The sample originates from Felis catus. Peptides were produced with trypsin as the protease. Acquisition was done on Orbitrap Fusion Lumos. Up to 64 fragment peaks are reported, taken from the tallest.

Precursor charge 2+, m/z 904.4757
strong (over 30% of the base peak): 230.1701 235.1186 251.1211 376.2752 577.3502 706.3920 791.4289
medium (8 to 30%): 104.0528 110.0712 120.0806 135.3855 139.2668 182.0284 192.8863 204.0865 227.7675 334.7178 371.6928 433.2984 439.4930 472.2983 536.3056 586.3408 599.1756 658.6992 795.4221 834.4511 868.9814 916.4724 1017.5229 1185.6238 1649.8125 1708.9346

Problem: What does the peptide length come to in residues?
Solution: Residues: 12.

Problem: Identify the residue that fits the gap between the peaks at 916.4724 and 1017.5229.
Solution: The difference is 101.0505, which corresponds to threonine (T), residue mass 101.0477.

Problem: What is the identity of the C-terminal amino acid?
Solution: K, lysine.

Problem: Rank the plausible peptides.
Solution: [+229.1629]-LENC[+57.0215]GLTPASC[+57.0215]K[+229.1629], 99%

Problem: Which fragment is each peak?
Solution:
376.2752: y1 +K[+229.1629]
536.3056: y2 +C[+57.0215]
791.4289: y5 +PAS
472.2983: b2 +[+229.1629]-LE
586.3408: b3 +N
916.4724: b6 +C[+57.0215]GL
1017.5229: b7 +T
1185.6238: b9 +PA
230.1701: tag ion